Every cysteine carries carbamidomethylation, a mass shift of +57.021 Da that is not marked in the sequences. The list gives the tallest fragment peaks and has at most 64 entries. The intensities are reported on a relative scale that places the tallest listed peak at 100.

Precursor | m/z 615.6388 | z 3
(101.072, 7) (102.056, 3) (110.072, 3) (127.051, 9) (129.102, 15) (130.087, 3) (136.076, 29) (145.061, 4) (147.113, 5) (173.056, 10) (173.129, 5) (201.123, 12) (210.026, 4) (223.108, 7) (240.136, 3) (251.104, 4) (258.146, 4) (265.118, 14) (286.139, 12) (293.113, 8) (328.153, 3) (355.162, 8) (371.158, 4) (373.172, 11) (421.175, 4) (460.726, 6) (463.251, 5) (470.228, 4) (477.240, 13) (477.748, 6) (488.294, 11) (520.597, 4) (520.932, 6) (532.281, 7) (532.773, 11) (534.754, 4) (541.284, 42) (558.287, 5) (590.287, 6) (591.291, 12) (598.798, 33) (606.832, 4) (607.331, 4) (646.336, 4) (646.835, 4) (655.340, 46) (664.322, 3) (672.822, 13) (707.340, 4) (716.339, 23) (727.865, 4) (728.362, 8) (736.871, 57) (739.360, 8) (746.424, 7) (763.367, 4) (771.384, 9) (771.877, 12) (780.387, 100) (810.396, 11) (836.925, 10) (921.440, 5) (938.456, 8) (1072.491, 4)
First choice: GDLSYLDQGHRDGQRK
Estimated probability: 99%
PTMs: none
Elemental formula: C76H121N27O27
Calculated monoisotopic mass: 1843.8925 Da
Error: +1.1 ppm
Bonds covered: 8 of 15
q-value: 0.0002
Protein's organism: Homo sapiens
Order taken from the database: G1-D2, Q8-D12, G13-R15
Fragment annotation:
101.072	imm(Q)
110.072	imm(H)
129.102	y1-H2O
130.087	y1-NH3
136.076	imm(Y)
145.061	a2
147.113	y1
173.056	b2
173.129	LS-CO internal
201.123	LS internal
223.108	SY-CO internal
251.104	SY internal
258.146	a3
286.139	b3
355.162	b4-H2O
373.172	b4
488.294	y4
520.597	y13+++
520.932	y13+++ iso1
532.281	y9-H2O++
532.773	y9-NH3++
541.284	y9++
558.287	y14+++
590.287	y10-NH3++
598.798	y10++
646.336	y11-H2O++
646.835	y11-H2O++ iso1
655.340	y11++
727.865	y12-H2O++
728.362	y12-NH3++
736.871	y12++
771.384	y13-H2O++
771.877	y13-NH3++
780.387	y13++
836.925	y14++
Further peaks fit a co-eluting peptide: YEQAFETSQK (2+), giving b2 293.113, b3 421.175, y4 463.251, y6 739.360, y7 810.396, y8 938.456

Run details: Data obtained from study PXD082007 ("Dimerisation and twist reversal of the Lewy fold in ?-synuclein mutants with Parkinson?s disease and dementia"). The specimen is from Homo sapiens. Sample details: material: brain; extract: sarkosyl-insoluble fraction; clinical group: Parkinson's disease; method: label-free LC-MS/MS, Q Exactive Plus. Digestion protease: trypsin. Fragmentation method: HCD.